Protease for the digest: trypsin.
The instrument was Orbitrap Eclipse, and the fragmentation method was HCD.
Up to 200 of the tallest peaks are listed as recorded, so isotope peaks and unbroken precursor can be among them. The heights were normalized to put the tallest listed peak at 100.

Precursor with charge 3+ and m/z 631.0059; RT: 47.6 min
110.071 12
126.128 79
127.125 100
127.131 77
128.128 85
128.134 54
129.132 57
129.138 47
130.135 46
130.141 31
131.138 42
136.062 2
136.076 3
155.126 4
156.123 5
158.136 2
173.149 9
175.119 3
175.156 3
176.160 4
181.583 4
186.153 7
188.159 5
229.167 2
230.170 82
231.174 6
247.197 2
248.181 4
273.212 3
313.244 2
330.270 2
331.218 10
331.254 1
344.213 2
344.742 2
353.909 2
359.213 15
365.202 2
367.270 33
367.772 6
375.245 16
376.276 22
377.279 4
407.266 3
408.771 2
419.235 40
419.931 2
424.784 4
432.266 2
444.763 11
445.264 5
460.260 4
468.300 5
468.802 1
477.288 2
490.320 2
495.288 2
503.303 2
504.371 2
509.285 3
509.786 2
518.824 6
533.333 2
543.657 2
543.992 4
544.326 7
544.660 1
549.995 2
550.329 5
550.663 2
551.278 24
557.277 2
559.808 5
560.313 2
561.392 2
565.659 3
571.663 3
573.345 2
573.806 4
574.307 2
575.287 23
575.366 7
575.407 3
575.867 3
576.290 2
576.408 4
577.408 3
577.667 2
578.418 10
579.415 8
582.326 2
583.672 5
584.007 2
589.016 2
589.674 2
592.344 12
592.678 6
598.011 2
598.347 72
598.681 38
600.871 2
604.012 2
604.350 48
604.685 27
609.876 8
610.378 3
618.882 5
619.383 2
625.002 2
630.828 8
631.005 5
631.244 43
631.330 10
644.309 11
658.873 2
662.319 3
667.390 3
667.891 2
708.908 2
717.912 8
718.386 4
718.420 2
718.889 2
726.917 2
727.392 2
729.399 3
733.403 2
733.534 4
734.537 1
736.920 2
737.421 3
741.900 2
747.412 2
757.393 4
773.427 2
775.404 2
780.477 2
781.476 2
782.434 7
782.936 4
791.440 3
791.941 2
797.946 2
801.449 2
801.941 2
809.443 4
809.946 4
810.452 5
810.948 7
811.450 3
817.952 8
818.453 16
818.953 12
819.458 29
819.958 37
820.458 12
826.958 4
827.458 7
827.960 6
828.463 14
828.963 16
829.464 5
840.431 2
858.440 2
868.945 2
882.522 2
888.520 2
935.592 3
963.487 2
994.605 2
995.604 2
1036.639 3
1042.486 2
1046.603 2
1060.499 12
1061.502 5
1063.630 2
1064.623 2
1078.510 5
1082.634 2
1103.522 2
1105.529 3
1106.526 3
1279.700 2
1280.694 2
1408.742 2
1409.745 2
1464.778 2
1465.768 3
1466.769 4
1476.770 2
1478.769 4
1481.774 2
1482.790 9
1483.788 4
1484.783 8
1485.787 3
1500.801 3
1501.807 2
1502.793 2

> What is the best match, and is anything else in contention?
* [+229.1629]-ETDS[+79.9663]LTSDK[+229.1629]K[+229.1629] (95%)

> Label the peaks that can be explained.
126.128 reporter ion, 127.125 reporter ion, 127.131 reporter ion, 128.128 reporter ion, 128.134 reporter ion, 129.132 reporter ion, 129.138 reporter ion, 130.135 reporter ion, 130.141 reporter ion, 131.138 reporter ion, 230.170 whole tag, 231.174 whole tag isotope, 331.218 a1, 359.213 b1, 367.270 y2^2, 367.772 y2^2 isotope, 376.276 y1, 377.279 y1 isotope, 424.784 y3^2, 432.266 a2, 460.260 b2, 468.300 y4^2, 468.802 y4^2 isotope, 518.824 y5^2, 557.277 b3-H2O, 575.287 b3, 575.366 y6^2, 575.867 y6^2 isotope, 598.347 prec-H3PO4^3, 598.681 prec-H3PO4^3 isotope, 609.876 y7-H3PO4^2, 610.378 y7-H3PO4^2 isotope, 625.002 prec-H2O^3, 631.005 prec^3, 644.309 b4-H3PO4, 667.390 y8-H3PO4^2, 667.891 y8-H3PO4^2 isotope, 717.912 y9-H3PO4^2, 718.420 y9-H3PO4^2 isotope, 733.534 y2, 734.537 y2 isotope, 757.393 b5-H3PO4, 858.440 b6-H3PO4, 935.592 y4, 1036.639 y5, 1060.499 b8-H3PO4, 1061.502 b8-H3PO4 isotope

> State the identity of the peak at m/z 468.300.
The peak at m/z 468.300 is assigned to y4^2, which represents the last 4 residues (SDKK), charge 2+.

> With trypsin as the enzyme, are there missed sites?
The count is 1, after K9.

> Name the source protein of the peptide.
Serine/threonine protein kinase, putative (PF3D7_1145200, Q8IHR5), residues 1490 to 1499.